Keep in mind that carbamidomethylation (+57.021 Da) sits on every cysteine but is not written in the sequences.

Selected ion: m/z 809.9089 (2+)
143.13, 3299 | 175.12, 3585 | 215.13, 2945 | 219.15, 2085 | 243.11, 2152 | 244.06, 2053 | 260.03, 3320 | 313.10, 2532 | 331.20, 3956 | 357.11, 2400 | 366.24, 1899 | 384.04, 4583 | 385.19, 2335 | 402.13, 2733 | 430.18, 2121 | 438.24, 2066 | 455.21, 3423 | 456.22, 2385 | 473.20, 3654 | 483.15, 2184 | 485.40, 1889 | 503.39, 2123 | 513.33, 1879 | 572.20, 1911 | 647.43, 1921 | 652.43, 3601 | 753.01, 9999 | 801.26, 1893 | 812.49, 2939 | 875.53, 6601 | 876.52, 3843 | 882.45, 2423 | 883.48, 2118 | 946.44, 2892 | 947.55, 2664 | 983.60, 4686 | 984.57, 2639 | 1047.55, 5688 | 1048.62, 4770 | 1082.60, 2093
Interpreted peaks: 143.13 (b2+); 402.13 (b5+); 438.24 (y8++); 455.21 (b6-H2O+); 473.20 (b6+); 485.40 (y5-H2O+); 503.39 (y5+); 572.20 (b7+); 875.53 (y8+); 876.52 (y8+ M+1); 946.44 (y9+); 1047.55 (y10+); 1048.62 (y10+ M+1)
Sequences that fit:
1) AASGDAVTAPM[Oxidation]QGTVVK | 0.90
Mods: oxidation on M11; Elemental formula: C67H115N19O25S; Monoisotopic mass: 1617.8032 Da; Bond coverage: 7 of 16; Protein match: Biotin-dependent acyl-coenzyme A carboxylase alpha3 subunit (accA3, I7G6G9); Protein's organism: Mycolicibacterium smegmatis; Observed mass: 1617.803 Da; Order not shown by the fragments: S3-D5, P10-Q12, G13-K17

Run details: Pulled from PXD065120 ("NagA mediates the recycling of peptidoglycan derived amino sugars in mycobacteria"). Material from Mycolicibacterium smegmatis was analysed. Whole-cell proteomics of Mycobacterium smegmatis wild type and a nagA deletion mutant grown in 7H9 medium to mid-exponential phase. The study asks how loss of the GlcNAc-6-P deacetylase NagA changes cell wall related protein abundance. Protease for the digest: trypsin. The data come from Orbitrap Fusion. Fragments were measured at unit resolution, so match them within 0.5 m/z.